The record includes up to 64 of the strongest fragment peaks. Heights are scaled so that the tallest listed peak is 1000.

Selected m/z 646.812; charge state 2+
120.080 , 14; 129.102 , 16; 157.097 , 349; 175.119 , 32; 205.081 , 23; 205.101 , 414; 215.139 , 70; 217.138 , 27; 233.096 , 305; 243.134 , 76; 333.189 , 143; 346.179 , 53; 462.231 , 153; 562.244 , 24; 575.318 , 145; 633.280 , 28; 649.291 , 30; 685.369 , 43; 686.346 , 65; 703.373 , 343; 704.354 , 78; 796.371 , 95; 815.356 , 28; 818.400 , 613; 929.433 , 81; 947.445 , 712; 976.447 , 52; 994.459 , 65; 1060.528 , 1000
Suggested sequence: TMLEDQLEGTR (prob. 99%)
Chemical formula: C52H89N15O21S; Calculated monoisotopic mass: 1291.6078 Da; Explained intensity: 84%; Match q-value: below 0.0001; Neutral mass: 1291.609 Da
Identified fragments: 175.119 y1, 333.189 y3, 462.231 y4, 575.318 y5, 703.373 y6, 818.400 y7, 947.445 y8, 1060.528 y9, 233.096 b2, 346.179 b3, 685.369 y6-H2O, 686.346 y6-NH3, 929.433 y8-H2O, 205.101 a2, 215.139 internal-LE-CO, 243.134 internal-LE

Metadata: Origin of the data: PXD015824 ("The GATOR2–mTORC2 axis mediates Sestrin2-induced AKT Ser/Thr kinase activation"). The specimen is from Homo sapiens. HepG2 lysates (CHAPS buffer) Flag-bead pull-down, on-bead reduction, alkylation, trypsin digestion, C18 desalting; nano-LC on 50 cm PepMap C18, 180 min gradient; Orbitrap Fusion, data-dependent CID MS/MS, top speed. Peptides were generated by digestion with trypsin. Instrument = Orbitrap Fusion; fragmentation = HCD.